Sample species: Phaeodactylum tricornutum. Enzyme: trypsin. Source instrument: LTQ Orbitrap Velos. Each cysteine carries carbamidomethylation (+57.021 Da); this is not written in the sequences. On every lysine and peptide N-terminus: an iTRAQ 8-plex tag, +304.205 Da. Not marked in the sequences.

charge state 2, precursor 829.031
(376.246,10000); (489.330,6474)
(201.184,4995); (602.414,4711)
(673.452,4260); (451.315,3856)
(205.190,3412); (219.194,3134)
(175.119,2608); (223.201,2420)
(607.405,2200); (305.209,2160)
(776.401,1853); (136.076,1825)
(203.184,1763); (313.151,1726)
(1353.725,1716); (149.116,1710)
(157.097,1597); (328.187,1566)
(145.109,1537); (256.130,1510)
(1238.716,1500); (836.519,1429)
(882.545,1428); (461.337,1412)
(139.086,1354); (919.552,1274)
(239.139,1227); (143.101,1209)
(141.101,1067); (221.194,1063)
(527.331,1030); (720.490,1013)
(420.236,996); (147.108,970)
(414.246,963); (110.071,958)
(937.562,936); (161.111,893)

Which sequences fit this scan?
ALLAYTLGVK, 99%

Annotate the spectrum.
y_1 = 451.315; y_3 = 607.405; y_4 = 720.490; b_1 = 376.246; b_2 = 489.330; b_3 = 602.414; b_4 = 673.452; b_5 = 836.519; b_6 = 937.562; b_6-H2O = 919.552; a_2 = 461.337; internal GV = 157.097; imm. Y = 136.076; intact tag = 305.209

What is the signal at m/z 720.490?
What appears at m/z 720.490 is y_4, namely the last 4 residues (LGVK), charge 1+.

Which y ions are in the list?
y1, y3 and y4.

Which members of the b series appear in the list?
b1, b2, b3, b4, b5 and b6.

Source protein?
Elongation factor 1 alpha (Q5EUA2), residues 119 to 128.